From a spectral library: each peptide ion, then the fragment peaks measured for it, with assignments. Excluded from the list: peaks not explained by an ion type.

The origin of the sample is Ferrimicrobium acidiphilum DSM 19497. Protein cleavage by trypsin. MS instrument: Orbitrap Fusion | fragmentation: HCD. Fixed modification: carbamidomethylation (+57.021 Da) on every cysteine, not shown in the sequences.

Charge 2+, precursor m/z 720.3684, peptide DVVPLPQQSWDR
(1126.565 100) "y(9)"
(916.428 58) "y(7)"
(563.787 54) "y(9) 2+"
(458.719 41) "y(7) 2+"
(215.103 30) "b(2)"
(613.321 17) "y(10) 2+"
(187.108 11) "a(2)"
(183.149 9) "internal PL-CO"
(314.172 9) "b(3)"
(211.144 9) "internal PL"
(1029.509 5) "y(8)"
(515.261 4) "y(8) 2+"
(411.224 4) "b(4)"
(1225.638 2) "y(10)"
(563.254 2) "y(4)"
(819.384 2) "y(6)"
(691.311 2) "y(5)"
(175.119 2) "y(1)"
(226.119 1) "internal PQ"
(450.209 1) "y(7)-NH3 2+"
Chance of being right: 99%